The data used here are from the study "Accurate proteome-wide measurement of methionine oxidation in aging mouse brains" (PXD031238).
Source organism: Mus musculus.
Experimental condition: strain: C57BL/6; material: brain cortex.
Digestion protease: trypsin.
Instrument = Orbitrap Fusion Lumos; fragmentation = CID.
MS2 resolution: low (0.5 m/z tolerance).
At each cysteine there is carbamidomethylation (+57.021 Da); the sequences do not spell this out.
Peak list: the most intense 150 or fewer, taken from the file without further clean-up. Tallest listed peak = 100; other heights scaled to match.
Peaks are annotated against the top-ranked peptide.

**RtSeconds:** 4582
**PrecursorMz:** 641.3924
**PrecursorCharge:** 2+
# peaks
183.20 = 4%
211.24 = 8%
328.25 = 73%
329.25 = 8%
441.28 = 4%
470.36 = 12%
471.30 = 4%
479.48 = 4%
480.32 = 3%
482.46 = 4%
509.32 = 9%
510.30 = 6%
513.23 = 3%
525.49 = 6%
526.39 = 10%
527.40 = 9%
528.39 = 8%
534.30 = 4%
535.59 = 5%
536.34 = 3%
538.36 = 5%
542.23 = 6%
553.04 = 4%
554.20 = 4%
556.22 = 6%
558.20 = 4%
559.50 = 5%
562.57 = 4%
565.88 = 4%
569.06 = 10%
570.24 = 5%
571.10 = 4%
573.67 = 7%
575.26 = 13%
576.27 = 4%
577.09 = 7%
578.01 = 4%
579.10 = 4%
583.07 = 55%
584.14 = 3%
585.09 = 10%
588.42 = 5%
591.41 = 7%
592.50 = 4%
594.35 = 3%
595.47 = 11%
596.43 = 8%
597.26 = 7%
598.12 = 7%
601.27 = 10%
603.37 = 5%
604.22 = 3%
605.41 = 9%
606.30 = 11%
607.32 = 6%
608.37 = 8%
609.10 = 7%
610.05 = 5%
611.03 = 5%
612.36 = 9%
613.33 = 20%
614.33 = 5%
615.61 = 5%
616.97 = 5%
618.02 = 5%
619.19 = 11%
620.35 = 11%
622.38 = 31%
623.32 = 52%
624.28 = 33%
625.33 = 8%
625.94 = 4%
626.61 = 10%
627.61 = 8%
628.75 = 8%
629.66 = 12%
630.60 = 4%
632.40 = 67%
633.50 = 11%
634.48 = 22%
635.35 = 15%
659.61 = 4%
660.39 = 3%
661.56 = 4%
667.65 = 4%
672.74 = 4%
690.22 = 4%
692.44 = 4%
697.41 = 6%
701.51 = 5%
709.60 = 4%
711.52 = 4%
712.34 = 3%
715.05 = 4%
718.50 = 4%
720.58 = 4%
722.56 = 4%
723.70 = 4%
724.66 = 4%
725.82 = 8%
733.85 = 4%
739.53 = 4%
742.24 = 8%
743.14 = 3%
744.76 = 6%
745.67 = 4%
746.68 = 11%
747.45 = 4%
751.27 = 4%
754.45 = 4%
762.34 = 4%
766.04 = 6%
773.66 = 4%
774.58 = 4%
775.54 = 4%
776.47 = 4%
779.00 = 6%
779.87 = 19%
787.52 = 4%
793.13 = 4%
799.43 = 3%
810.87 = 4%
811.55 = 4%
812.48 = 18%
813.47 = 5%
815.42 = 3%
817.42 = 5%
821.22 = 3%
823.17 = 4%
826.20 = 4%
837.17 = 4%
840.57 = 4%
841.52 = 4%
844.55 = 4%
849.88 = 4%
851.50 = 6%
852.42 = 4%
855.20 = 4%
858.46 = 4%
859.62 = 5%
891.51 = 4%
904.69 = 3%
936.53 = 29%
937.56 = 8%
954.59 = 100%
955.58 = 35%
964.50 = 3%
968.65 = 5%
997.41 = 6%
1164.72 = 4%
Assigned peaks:
ion	m/z
y3 +PIV	328.25
y4 +I	441.28
y9	812.48
y11 +GV	968.65
b5	470.36
b8 +GIG	697.41
b9 +G	754.45
b10 +S	841.52
b11 +I	954.59
b13 +PI	1164.72
b6-H2O	509.32
b7-H2O	622.38
b11-H2O	936.53
precursor-H2O 2+	632.40
b5 isotope	471.30
b11-H2O isotope	937.56
b11 isotope	955.58
First choice: LLSGVGIGGSIPIV 99%
Mods: none | Formula: C59H104N14O17 | Bond coverage: 7 of 13 | Protein's organism: Mus musculus | Measured neutral mass: 1280.770 Da | Cleavage: one end was not made by the enzyme | Order not fixed by the main ion series: L1-S3, G4-V5, G6-G8, P12-I13